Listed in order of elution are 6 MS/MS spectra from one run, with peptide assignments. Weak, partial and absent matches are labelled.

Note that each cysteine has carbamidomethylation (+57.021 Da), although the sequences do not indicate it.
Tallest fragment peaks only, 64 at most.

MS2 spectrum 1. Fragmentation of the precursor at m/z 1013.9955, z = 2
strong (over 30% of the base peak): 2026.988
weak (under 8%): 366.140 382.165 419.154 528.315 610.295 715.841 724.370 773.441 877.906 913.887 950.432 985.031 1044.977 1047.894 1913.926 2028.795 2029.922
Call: none found

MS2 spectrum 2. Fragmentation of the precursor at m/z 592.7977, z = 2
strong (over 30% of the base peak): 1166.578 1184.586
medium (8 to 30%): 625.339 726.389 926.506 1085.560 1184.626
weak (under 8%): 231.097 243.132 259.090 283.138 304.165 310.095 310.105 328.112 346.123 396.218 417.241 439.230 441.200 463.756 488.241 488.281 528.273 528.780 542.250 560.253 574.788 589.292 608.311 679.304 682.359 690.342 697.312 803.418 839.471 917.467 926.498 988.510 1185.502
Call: NAPEEGVAELR (tentative)
Explained peaks:
417.241	y3
488.281	y4
283.138	b3
697.312	b7
679.304	b7-H2O
1184.586	prec
Likely also present: VPANLTTPESR, 2+, precursor 592.82. Ions: y5 589.292, y6 690.342, y8 917.467, y9 988.510, y10 1085.560

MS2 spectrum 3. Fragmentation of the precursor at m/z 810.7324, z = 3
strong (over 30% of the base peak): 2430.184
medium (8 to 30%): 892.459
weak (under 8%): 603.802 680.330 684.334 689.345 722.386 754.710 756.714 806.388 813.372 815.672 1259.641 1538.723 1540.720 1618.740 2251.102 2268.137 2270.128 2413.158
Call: unidentified

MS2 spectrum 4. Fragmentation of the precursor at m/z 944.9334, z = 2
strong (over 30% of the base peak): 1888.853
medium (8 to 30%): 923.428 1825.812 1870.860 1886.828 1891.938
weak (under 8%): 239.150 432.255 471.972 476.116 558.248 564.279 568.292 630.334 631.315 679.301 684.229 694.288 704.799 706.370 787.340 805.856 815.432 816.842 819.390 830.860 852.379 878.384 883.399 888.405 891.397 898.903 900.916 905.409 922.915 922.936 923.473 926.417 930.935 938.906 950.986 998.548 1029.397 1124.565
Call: no peptide assigned

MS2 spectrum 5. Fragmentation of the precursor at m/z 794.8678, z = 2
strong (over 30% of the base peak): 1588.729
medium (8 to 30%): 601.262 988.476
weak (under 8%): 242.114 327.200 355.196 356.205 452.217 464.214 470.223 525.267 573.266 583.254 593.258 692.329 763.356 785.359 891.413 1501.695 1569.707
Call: STVGTM(ox)TGLNDYWK (tentative)
Explained peaks:
1501.695	y13
593.258	b6
692.329	y12-NH3^2
1588.729	prec

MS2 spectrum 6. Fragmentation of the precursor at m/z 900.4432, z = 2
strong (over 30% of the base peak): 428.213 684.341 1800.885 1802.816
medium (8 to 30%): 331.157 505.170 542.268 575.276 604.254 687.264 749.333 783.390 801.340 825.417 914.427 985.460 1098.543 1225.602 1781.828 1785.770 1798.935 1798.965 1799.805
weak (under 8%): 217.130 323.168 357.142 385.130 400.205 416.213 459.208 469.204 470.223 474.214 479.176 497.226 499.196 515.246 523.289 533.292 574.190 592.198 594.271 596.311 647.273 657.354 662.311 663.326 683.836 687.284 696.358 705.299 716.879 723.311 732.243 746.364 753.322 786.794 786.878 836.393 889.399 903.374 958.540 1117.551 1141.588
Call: none found

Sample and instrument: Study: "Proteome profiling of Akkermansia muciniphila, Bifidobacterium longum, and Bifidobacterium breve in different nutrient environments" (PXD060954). Sample species: Akkermansia muciniphila ATCC BAA-835. The study asks how glycans shape growth and protein expression of Akkermansia muciniphila, Bifidobacterium breve and Bifidobacterium longum in monoculture and pairwise co-culture. Cultures were grown anaerobically for 24 h in BHI base medium alone or with glucose + N-acetylglucosamine, mucin or arabinoxylan, with three biological replicates each, and analysed by label-free proteomics. Digestion was done with trypsin. MS/MS acquired on timsTOF Pro.